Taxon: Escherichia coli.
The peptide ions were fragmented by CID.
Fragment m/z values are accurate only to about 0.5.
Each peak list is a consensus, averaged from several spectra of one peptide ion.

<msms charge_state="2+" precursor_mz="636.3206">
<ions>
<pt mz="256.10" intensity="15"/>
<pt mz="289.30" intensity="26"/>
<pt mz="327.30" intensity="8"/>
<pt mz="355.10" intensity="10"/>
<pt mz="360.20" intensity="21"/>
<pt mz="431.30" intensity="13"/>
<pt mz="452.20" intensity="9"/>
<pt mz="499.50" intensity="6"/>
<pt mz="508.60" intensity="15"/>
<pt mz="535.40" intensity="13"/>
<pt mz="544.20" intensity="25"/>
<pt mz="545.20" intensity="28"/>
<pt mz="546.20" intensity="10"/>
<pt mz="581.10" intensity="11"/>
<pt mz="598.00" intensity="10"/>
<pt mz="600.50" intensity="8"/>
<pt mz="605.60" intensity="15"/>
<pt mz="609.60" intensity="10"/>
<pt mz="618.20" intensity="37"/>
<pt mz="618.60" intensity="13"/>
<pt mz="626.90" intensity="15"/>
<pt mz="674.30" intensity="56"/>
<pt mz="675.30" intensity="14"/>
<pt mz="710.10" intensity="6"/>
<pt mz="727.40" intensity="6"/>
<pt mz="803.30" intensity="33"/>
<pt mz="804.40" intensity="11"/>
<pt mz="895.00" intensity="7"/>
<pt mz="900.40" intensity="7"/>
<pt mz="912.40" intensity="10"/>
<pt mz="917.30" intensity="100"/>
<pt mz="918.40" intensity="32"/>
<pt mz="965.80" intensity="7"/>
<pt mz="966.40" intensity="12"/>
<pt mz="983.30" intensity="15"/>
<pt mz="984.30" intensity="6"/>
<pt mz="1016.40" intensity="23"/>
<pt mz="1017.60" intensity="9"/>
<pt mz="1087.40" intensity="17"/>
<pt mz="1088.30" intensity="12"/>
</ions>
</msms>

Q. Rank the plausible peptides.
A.
- ALAVNEENAAGGR: confident

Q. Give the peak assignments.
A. 360.20 is y4, 431.30 is y5 +A, 545.20 is y6 +N, 674.30 is y7 +E, 803.30 is y8 +E, 917.30 is y9 +N, 1016.40 is y10 +V, 508.60 is y10^2, 1087.40 is y11 +A, 544.20 is y11^2, 256.10 is b3 +ALA, 355.10 is b4 +V, 727.40 is b7 +NEE, 912.40 is b9 +NA, 983.30 is b10 +A, 900.40 is y9-NH3, 452.20 is b5-NH3, 966.40 is b10-NH3, 327.30 is a4, 546.20 is y6 13C, 675.30 is y7 13C, 804.40 is y8 13C, 918.40 is y9 13C, 984.30 is b10 13C, 1017.60 is y10 13C, 1088.30 is y11 13C

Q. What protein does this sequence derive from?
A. L-serine dehydratase 1 (sdaA, P16095), residues 268 to 280; the same sequence is also encoded elsewhere (other genes: 1).

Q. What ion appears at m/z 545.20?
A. m/z 545.20 is y6: the last 6 residues (NAAGGR), charge 1+.

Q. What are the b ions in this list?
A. b3, b4, b7, b9 and b10.